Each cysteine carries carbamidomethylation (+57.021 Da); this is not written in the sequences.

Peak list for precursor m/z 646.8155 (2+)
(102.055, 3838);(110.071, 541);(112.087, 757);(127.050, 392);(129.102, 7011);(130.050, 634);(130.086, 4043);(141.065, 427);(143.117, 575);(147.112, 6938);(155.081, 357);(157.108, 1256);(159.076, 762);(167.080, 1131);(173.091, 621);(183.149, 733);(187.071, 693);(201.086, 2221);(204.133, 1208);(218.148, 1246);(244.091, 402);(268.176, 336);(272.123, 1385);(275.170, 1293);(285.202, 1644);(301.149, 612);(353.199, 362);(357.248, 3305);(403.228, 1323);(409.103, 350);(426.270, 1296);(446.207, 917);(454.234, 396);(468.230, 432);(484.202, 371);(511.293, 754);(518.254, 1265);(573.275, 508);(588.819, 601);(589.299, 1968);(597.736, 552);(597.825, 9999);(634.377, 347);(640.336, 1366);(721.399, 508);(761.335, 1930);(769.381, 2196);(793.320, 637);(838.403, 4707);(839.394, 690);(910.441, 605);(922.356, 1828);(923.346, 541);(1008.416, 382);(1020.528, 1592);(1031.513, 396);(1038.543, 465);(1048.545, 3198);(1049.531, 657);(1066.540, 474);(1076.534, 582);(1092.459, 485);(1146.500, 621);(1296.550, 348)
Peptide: RKPEEES(+79.97)PLK - 0.99
PTMs: phosphorylation on S7 | Matched intensity: 61% | Bonds covered: 6 of 9 | Neutral mass: 1291.616 Da | Stretches of unproven order: R1-K2, P3-E4, P8-L9
Fragment assignments: precursor-H3PO4 2+ (597.825); y1-H2O (129.102); y1 (147.112); b7-H3PO4 (838.403); y1-NH3 (130.086); imm. E (102.055); y3 (357.248); b9-H3PO4 (1048.545); b6 (769.381); b2 (285.202); b5 (640.336); y4-H3PO4 (426.270); imm. R-NH3 (112.087); b4 (511.293); b7-H3PO4 M+1 (839.394); b9-H3PO4 M+1 (1049.531); b9 (1146.500); y8-H3PO4 (910.441); y9-H3PO4 (1038.543); b8-H3PO4 2+ (468.230); y8 (1008.416); b2-NH3 (268.176)

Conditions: Sample organism: Xenopus tropicalis. Sample conditions: material: embryos; time: stage 24; genotype: control morpholino injected; treatment: control morpholino. Mass spectrometer: Q Exactive.